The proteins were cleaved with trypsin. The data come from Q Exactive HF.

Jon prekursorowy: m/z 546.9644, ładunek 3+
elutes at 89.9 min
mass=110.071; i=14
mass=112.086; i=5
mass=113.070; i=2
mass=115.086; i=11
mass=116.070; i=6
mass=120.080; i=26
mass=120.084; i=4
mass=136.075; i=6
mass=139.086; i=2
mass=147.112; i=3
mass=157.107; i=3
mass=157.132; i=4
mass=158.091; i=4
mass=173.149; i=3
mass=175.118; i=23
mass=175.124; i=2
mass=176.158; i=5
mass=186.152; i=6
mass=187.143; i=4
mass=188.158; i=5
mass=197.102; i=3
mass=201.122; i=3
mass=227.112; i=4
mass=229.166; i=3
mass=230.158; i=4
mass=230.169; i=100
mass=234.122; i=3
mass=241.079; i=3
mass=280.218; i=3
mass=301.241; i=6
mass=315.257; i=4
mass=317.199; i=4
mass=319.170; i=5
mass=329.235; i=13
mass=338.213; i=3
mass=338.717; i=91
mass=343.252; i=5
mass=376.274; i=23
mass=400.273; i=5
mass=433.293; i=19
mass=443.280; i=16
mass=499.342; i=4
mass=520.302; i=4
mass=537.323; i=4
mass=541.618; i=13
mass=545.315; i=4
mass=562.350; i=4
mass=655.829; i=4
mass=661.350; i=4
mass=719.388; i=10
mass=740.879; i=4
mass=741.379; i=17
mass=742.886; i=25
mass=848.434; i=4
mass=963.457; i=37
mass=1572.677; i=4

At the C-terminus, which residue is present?
That is lysine (K).

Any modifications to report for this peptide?
Yes, modified as follows: a TMT 6/10/11-plex tag on the N-terminus and a TMT 6/10/11-plex tag on K10.

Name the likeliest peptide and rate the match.
1. [+229.1629]-VNFEEDSRGK[+229.1629] (very high, 99%)

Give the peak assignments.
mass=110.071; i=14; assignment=n/a
mass=112.086; i=5; assignment=Imm-R-NH3
mass=113.070; i=2; assignment=n/a
mass=115.086; i=11; assignment=n/a
mass=116.070; i=6; assignment=n/a
mass=120.080; i=26; assignment=Imm-F
mass=120.084; i=4; assignment=n/a
mass=136.075; i=6; assignment=n/a
mass=139.086; i=2; assignment=n/a
mass=147.112; i=3; assignment=n/a
mass=157.107; i=3; assignment=n/a
mass=157.132; i=4; assignment=n/a
mass=158.091; i=4; assignment=n/a
mass=173.149; i=3; assignment=n/a
mass=175.118; i=23; assignment=n/a
mass=175.124; i=2; assignment=n/a
mass=176.158; i=5; assignment=n/a
mass=186.152; i=6; assignment=n/a
mass=187.143; i=4; assignment=n/a
mass=188.158; i=5; assignment=n/a
mass=197.102; i=3; assignment=n/a
mass=201.122; i=3; assignment=n/a
mass=227.112; i=4; assignment=n/a
mass=229.166; i=3; assignment=n/a
mass=230.158; i=4; assignment=n/a
mass=230.169; i=100; assignment=cleaved tag
mass=234.122; i=3; assignment=n/a
mass=241.079; i=3; assignment=n/a
mass=280.218; i=3; assignment=n/a
mass=301.241; i=6; assignment=a1
mass=315.257; i=4; assignment=n/a
mass=317.199; i=4; assignment=n/a
mass=319.170; i=5; assignment=n/a
mass=329.235; i=13; assignment=b1
mass=338.213; i=3; assignment=n/a
mass=338.717; i=91; assignment=y4 2+
mass=343.252; i=5; assignment=n/a
mass=376.274; i=23; assignment=y1
mass=400.273; i=5; assignment=n/a
mass=433.293; i=19; assignment=y2
mass=443.280; i=16; assignment=b2
mass=499.342; i=4; assignment=n/a
mass=520.302; i=4; assignment=n/a
mass=537.323; i=4; assignment=n/a
mass=541.618; i=13; assignment=n/a
mass=545.315; i=4; assignment=n/a
mass=562.350; i=4; assignment=a3
mass=655.829; i=4; assignment=y9 2+
mass=661.350; i=4; assignment=n/a
mass=719.388; i=10; assignment=b4
mass=740.879; i=4; assignment=n/a
mass=741.379; i=17; assignment=n/a
mass=742.886; i=25; assignment=n/a
mass=848.434; i=4; assignment=b5
mass=963.457; i=37; assignment=b6
mass=1572.677; i=4; assignment=n/a

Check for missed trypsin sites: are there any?
1 altogether: after R8.

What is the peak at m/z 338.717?
The ion y4 2+ accounts for m/z 338.717: the last 4 residues (SRGK), charge 2+.

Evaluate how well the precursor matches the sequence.
Calculated m/z 546.9666 implies an error of -4.0 ppm.

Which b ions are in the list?
b1, b2, b4, b5 and b6.